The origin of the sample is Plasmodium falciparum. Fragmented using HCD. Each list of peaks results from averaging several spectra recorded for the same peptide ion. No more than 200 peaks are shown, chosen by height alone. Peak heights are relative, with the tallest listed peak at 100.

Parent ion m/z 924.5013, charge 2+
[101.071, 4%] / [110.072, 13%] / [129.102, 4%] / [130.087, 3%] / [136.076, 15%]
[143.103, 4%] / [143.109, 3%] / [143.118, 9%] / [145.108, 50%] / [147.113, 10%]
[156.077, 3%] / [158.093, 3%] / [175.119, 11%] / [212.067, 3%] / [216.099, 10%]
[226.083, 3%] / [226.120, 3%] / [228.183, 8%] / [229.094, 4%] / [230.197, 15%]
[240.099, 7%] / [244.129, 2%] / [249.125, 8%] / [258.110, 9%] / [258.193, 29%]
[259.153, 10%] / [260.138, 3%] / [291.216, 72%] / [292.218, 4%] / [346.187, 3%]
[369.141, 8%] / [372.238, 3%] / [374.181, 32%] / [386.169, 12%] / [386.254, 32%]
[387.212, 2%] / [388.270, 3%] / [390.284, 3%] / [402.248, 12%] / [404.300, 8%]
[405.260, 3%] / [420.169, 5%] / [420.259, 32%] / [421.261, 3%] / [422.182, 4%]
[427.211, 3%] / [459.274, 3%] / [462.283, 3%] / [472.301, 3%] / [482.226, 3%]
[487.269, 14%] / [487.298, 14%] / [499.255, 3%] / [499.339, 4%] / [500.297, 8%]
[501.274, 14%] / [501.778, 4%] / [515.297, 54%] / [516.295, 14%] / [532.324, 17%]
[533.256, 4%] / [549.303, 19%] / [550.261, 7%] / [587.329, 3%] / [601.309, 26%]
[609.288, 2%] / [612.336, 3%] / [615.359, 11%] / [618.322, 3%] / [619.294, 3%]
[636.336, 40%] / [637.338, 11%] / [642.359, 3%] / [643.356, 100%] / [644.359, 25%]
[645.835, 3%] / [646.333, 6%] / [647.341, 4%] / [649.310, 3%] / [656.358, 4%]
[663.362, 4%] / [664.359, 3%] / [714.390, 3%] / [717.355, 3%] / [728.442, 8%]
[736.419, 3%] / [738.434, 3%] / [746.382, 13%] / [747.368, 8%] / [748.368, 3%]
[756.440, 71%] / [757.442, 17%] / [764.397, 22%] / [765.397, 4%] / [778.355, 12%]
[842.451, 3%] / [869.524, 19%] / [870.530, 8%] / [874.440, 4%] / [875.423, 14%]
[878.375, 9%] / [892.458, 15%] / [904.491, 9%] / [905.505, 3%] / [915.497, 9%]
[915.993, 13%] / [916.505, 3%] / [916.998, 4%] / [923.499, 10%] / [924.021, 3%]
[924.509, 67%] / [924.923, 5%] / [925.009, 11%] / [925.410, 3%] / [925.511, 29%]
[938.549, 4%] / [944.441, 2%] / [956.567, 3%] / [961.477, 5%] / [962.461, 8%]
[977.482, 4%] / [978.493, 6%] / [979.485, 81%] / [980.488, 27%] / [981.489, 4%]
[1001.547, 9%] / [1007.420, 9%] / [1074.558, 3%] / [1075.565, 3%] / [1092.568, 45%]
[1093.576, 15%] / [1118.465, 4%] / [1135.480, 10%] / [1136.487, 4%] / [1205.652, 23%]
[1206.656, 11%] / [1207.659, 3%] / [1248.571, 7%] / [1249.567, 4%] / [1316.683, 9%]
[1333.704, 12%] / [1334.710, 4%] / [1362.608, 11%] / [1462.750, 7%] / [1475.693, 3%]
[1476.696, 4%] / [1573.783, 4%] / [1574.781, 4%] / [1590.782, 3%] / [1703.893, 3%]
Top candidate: [iTRAQ4plex]-IQEQLISQQSEEK[iTRAQ4plex] - secure, 99%
Elemental formula: C73[13C]6H134N20[15N]2O28 | Intensity explained: 69% | Cleavages seen: 12 of 12
Identified fragments: y1 (291.22), y2 (420.26), y3 (549.30), y4 (636.34), y5 (764.40), y6 (892.46), y7 (979.49), y8 (1092.57), y9 (1205.65), y10 (1333.70), y11 (1462.75), b1 (258.19), b2 (386.25), b3 (515.30), b4 (643.36), b5 (756.44), b6 (869.52), b7 (956.57), y2-H2O (402.25), y4-H2O (618.32), y5-H2O (746.38), y5-NH3 (747.37), y6-H2O (874.44), y6-NH3 (875.42), y7-H2O (961.48), y7-NH3 (962.46), y8-H2O (1074.56), y10-NH3 (1316.68), y12-NH3 (1573.78), b5-H2O (738.43), b7-H2O (938.55), a1 (230.20), a3 (487.30), a4 (615.36), a5 (728.44), parent-H2O++ (915.50), parent-NH3++ (915.99), parent++ (924.51), internal SQ (216.10), internal QE-H2O (240.10), internal QE (258.11), internal QEQ (386.17), internal QEQL (499.26), imm Q (101.07), tag ion (145.11), y1 isotope (292.22), y2 isotope (421.26), b3 isotope (516.30), y4 isotope (637.34), b4 isotope (644.36), y5-NH3 isotope (748.37), b5 isotope (757.44), y5 isotope (765.40), b6 isotope (870.53), parent-NH3++ isotope (916.51), parent-NH3++ 2nd isotope (917.00), parent++ isotope (925.01), y7 isotope (980.49), y7 2nd isotope (981.49), y8-H2O isotope (1075.57), y8 isotope (1093.58), y9 isotope (1206.66), y9 2nd isotope (1207.66), y10 isotope (1334.71), y12-NH3 isotope (1574.78)